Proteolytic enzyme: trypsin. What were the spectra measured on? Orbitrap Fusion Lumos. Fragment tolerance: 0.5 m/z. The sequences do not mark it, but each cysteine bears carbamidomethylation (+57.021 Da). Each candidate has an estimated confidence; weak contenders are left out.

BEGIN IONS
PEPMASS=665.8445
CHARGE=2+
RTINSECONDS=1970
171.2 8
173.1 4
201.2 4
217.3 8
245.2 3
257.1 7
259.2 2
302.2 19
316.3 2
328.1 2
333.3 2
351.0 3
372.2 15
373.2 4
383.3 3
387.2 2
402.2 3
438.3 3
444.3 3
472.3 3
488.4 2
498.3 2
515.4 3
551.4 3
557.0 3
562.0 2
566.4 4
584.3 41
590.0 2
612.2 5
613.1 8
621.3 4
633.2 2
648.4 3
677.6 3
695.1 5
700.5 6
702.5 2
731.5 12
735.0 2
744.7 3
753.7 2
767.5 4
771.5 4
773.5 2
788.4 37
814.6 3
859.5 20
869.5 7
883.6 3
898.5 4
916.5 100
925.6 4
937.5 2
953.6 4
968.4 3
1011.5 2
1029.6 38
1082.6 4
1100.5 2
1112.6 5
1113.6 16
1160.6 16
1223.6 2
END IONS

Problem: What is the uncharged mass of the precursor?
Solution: Computed: 1329.674 Da. Method: (m/z − 1.00728) × 2.

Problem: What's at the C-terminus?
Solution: Lysine (K)

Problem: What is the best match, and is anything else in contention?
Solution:
1) AVMLGAGFPDGPAK 99%

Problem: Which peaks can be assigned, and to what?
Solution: b2 (171.2); y2-NH3 (201.2); b3 (302.2); y4 (372.2); y4 isotope (373.2); a5 (444.3); b5 (472.3); y6-H2O (566.4); y6 (584.3); y7 (731.5); y8 (788.4); y9 (859.5); y10-H2O (898.5); y10 (916.5); y11-H2O (1011.5); y11 (1029.6); b12 (1113.6); y12 (1160.6)

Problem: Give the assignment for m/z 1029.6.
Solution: Assignment for m/z 1029.6: y11, i.e. the last 11 residues (LGAGFPDGPAK), charge 1+.